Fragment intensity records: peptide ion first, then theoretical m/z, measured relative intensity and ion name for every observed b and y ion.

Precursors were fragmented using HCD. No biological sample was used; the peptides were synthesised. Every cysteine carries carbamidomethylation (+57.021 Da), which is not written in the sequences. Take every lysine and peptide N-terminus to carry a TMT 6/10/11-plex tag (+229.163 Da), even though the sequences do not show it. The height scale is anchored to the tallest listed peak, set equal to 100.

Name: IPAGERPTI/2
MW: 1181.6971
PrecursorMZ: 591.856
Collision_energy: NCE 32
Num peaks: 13
233.150 1 y2
330.202 11 y3
343.254 100 b1
420.732 4 y8^2
427.258 33 b6^2
486.303 5 y4
511.344 3 b3
526.309 4 b8^2
568.366 2 b4
672.367 1 y6
697.408 4 b5
743.405 1 y7
840.457 62 y8

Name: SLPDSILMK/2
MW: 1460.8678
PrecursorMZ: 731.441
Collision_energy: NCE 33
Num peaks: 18
317.202 56 b1
376.276 53 y1
430.286 100 b2
507.316 28 y2
516.802 4 y7^2
527.339 3 b3
573.344 5 y8^2
620.400 27 y3
642.366 59 b4
729.398 14 b5
733.484 7 y4
820.516 51 y5
842.482 16 b6
935.543 4 y6
955.566 14 b7
1032.596 77 y7
1086.607 8 b8
1145.680 10 y8

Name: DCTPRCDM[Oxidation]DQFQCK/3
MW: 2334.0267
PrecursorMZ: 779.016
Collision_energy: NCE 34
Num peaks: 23
332.686 2 y3^2
345.197 27 b1
376.276 21 y1
406.220 3 y4^2
430.218 8 b5^2
505.228 7 b2
510.234 4 b6^2
536.306 34 y2
567.747 100 b7^2
606.275 27 b3
641.265 3 b8^2
664.365 29 y3
698.778 46 b9^2
762.808 5 b10^2
811.433 18 y4
836.342 3 b11^2
900.371 3 b12^2
939.492 38 y5
980.386 3 b13^2
995.926 4 y13^2
1054.519 5 y6
1134.487 3 b7
1201.554 4 y7

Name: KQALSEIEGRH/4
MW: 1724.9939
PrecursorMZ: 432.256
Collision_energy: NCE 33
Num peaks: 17
156.077 86 y1
185.103 3 y3^2
294.218 8 b1^2
306.167 4 y5^2
312.178 7 y2
358.247 20 b2^2
369.199 33 y3
393.766 67 b3^2
450.308 41 b4^2
493.824 58 b5^2
498.242 58 y4
558.345 100 b6^2
611.326 17 y5
614.887 5 b7^2
707.919 2 b9^2
740.369 4 y6
827.401 4 y7

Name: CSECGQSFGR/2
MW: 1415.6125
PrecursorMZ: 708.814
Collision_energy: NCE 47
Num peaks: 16
175.119 100 y1
232.140 27 y2
379.209 21 y3
390.201 75 b1
466.241 22 y4
477.233 55 b2
594.299 6 y5
606.275 90 b3
651.321 21 y6
766.306 39 b4
811.352 25 y7
823.328 35 b5
940.394 5 y8
951.386 20 b6
1027.426 15 y9
1038.418 5 b7

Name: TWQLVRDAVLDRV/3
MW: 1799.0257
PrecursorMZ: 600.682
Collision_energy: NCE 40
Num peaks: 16
118.086 8 y1
274.187 82 y2
331.218 21 b1
502.298 20 y4
507.308 8 b6^2
517.297 26 b2
564.822 48 b7^2
601.367 82 y5
645.356 73 b3
649.875 61 b9^2
672.404 35 y6
706.417 24 b10^2
758.440 47 b4
763.930 100 b11^2
787.431 25 y7
857.508 20 b5

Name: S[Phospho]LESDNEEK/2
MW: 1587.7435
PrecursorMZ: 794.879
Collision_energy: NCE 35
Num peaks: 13
376.276 89 y1
397.169 48 b1
505.318 53 y2
634.361 17 y3
639.295 19 b3
748.404 100 y4
841.354 17 b5
863.431 22 y5
950.463 59 y6
1079.505 26 y7
1084.440 4 b7
1192.589 30 y8
1213.482 5 b8

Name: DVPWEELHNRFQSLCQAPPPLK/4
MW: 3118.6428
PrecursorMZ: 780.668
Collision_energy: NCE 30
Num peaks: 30
293.710 27 y3^2
342.236 90 y4^2
345.197 20 b1
376.276 27 y1
390.763 100 y5^2
444.266 25 b2
489.360 13 y2
541.318 2 b3
586.413 66 y3
594.304 7 b12^3
618.317 4 b8^2
623.314 16 b13^3
661.009 10 b14^3
675.338 2 b9^2
683.465 73 y4
714.353 20 b15^3
753.389 5 b10^2
757.039 22 b16^3
780.718 73 b17^3
826.923 3 b11^2
851.555 4 y6
856.440 7 b5
890.952 11 b12^2
934.468 9 b13^2
985.483 9 b6
991.010 15 b14^2
1071.025 11 b15^2
1098.567 5 b7
1135.055 22 b16^2
1170.573 19 b17^2

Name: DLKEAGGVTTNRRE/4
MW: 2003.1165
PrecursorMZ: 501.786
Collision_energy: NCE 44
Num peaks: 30
148.060 3 y1
230.635 6 y3^2
287.656 6 y4^2
304.162 21 y2
338.180 6 y5^2
345.197 78 b1
388.704 4 y6^2
408.273 57 b3^2
458.281 24 b2
460.263 2 y3
466.749 10 y8^2
472.794 72 b4^2
495.260 6 y9^2
508.313 20 b5^2
516.288 4 y12^3
530.778 21 y10^2
536.824 46 b6^2
553.983 11 y13^3
565.335 100 b7^2
567.661 6 b12^3
595.300 6 y11^2
614.869 9 b8^2
665.393 2 b9^2
675.353 1 y5
772.938 3 b11^2
773.929 2 y12^2
776.401 2 y6
830.471 1 y13^2
989.512 2 y9
1060.549 2 y10

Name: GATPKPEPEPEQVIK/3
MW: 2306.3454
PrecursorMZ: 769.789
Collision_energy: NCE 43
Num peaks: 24
287.192 27 b1
358.229 52 b2
376.276 100 y1
457.297 59 b5^2
459.276 72 b3
471.795 3 y6^2
489.360 70 y2
505.824 4 b6^2
570.345 48 b7^2
588.428 28 y3
618.871 4 b8^2
683.393 23 b9^2
716.487 15 y4
796.440 8 b11^2
845.529 6 y5
860.470 7 b12^2
913.587 11 b5
925.045 1 y12^2
942.582 37 y6
1071.625 2 y7
1139.682 6 b7
1168.677 14 y8
1365.778 2 b9
1394.773 7 y10

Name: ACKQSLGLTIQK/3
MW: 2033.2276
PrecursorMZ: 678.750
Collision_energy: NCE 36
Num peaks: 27
301.207 19 b1
376.276 100 y1
409.752 12 b3^2
461.238 7 b2
473.781 36 b4^2
504.334 68 y2
517.297 70 b5^2
573.839 58 b6^2
602.350 97 b7^2
617.418 49 y3
658.892 63 b8^2
709.416 78 b9^2
718.466 64 y4
765.958 20 b10^2
787.506 9 y10^2
829.987 20 b11^2
831.550 17 y5
867.521 18 y11^2
888.572 46 y6
946.554 7 b4
1001.656 14 y7
1088.688 19 y8
1146.671 7 b6
1203.692 9 b7
1216.746 10 y9
1316.776 11 b8
1417.824 7 b9

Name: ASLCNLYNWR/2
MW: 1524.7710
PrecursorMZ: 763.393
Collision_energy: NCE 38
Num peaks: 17
175.119 61 y1
301.207 52 b1
361.198 21 y2
388.239 43 b2
475.241 10 y3
501.323 36 b3
638.305 15 y4
661.354 34 b4
751.389 14 y5
775.397 100 b5
865.432 13 y6
888.481 60 b6
1025.462 22 y7
1051.544 22 b7
1138.546 16 y8
1165.587 26 b8
1225.578 40 y9

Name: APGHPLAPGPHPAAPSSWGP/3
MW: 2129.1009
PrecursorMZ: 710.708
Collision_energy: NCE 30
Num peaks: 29
116.071 60 y1
173.092 100 y2
296.674 19 b4^2
301.207 23 b1
345.200 8 b5^2
359.171 10 y3
401.742 27 b6^2
437.261 39 b7^2
455.282 6 b3
485.787 2 b8^2
514.298 5 b9^2
592.340 50 b4
630.288 8 y6
631.354 31 b11^2
679.880 5 b12^2
715.399 25 b13^2
721.365 12 y15^2
750.917 69 b14^2
769.891 3 y16^2
802.477 5 b6
842.960 9 b16^2
869.415 6 y9
873.514 22 b7
886.476 27 b17^2
979.515 14 b18^2
1008.026 18 b19^2
1257.601 9 y13
1261.700 6 b11
1328.638 3 y14

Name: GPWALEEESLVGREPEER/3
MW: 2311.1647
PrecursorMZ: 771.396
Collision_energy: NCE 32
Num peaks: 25
175.119 85 y1
287.192 18 b1
304.162 89 y2
530.257 44 y4
570.324 11 b3
586.307 52 y10^2
641.361 36 b4
650.828 25 y11^2
659.299 10 y5
715.350 21 y12^2
754.445 25 b5
779.871 5 y13^2
827.444 20 b13^2
836.413 7 y14^2
871.931 10 y15^2
872.422 8 y7
883.488 28 b6
891.965 42 b14^2
940.491 7 b15^2
1005.013 100 b16^2
1012.530 23 b7
1013.497 32 y17^2
1069.534 59 b17^2
1141.573 19 b8
1228.605 9 b9